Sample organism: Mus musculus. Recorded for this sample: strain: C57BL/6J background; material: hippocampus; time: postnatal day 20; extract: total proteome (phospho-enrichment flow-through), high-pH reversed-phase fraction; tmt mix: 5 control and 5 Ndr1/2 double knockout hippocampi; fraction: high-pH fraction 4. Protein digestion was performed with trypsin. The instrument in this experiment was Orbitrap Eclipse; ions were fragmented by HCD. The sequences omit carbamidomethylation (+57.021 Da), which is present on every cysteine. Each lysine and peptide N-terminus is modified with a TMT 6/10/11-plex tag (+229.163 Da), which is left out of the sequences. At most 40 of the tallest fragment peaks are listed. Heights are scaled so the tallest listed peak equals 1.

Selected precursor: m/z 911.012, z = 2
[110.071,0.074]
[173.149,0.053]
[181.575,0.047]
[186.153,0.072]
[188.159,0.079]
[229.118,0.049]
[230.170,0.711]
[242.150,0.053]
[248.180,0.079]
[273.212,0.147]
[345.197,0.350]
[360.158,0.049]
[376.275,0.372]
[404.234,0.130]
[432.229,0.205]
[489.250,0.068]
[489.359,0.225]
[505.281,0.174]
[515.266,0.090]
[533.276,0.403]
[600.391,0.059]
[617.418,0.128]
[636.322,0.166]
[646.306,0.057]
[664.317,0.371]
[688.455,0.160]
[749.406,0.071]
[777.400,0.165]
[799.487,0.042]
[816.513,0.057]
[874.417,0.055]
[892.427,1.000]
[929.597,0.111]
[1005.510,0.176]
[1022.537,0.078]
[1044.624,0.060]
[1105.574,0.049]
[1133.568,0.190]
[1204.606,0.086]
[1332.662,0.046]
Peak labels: 376.275 y1 +K, 489.359 y2 +L, 617.418 y3 +Q, 688.455 y4 +A, 816.513 y5 +Q, 929.597 y6 +L, 1044.624 y7 +D, 345.197 b1 +D, 432.229 b2 +S, 533.276 b3 +T, 664.317 b4 +M, 777.400 b5 +L, 892.427 b6 +D, 1005.510 b7 +L, 1133.568 b8 +Q, 1204.606 b9 +A, 1332.662 b10 +Q, 600.391 y3-NH3, 799.487 y5-NH3, 515.266 b3-H2O, 646.306 b4-H2O, 874.417 b6-H2O, 404.234 a2, 505.281 a3, 636.322 a4, 749.406 a5, 1105.574 a8, 229.118 int(LD), 242.150 int(LQ), 360.158 int(MLD), 230.170 cleaved tag
Best hit: DSTMLDLQAQLK - 0.99
Molecular formula: C73[13C]8H139N17[15N]2O25S | Monoisotopic mass: 1820.0119 Da | Intensity explained: 89% | Backbone bonds with an ion: 11 of 11 | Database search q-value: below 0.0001 | Protein match: ERC protein 2 (Erc2, Q6PH08) | Residues: 144-155